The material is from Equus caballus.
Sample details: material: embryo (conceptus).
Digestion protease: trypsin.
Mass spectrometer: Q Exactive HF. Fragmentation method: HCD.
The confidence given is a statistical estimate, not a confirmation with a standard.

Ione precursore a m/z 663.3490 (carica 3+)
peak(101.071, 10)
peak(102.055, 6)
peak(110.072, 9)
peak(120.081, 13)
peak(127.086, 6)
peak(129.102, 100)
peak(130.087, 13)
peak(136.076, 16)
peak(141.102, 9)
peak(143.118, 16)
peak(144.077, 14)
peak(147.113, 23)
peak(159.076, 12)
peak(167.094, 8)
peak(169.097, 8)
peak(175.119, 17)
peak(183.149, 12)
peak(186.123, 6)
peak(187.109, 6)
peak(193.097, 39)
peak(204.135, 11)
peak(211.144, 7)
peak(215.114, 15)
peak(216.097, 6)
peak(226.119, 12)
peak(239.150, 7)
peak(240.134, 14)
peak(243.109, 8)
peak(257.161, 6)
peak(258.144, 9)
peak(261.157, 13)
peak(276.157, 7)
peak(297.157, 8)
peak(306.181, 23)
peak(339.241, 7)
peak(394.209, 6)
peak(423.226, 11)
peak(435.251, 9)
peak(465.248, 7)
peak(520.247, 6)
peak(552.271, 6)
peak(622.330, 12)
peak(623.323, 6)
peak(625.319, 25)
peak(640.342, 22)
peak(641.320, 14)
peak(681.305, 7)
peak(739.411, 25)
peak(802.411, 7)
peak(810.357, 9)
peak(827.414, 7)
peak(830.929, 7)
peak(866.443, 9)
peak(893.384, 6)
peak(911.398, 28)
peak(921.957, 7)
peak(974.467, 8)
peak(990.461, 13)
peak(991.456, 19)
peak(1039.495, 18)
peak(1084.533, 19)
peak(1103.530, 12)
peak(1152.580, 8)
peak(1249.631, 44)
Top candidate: KQAGPASVPLKTEEEFEK
Confidence in the match: 0.99
Also possible: none in contention
Mods: none | Molecular formula: C88H142N22O30 | Calculated monoisotopic mass: 1987.0262 Da | Precursor error: -0.5 ppm | Matched intensity: 63% | Backbone bonds with an ion: 14 of 17 | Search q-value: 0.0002 | Precursor neutral mass: 1987.025 Da | Residues the ladder does not order: K1-Q2, P5-S7
Fragment matches: 101.071: imm. Q, 102.055: imm. E, 120.081: b2-H2O++, 129.102: y1-H2O, 130.087: y1-NH3, 141.102: PA-CO internal, 147.113: y1, 159.076: AS internal, 169.097: PA internal, 183.149: PL-CO internal, 187.109: SV internal, 211.144: PL internal, 226.119: AGP internal, 239.150: b2-H2O, 240.134: b2-NH3, 257.161: b2, 258.144: y2-H2O, 276.157: y2, 297.157: AGPA internal, 339.241: PLK internal, 423.226: y3, 465.248: b5-NH3, 520.247: y8++, 552.271: y4, 622.330: b7-H2O, 625.319: y10++, 640.342: b7, 681.305: y5, 739.411: b8, 802.411: y14++, 810.357: y6, 830.929: y15++, 866.443: y16++, 893.384: y7-H2O, 911.398: y7, 921.957: y17-NH3++, 1039.495: y8, 1152.580: y9, 1249.631: y10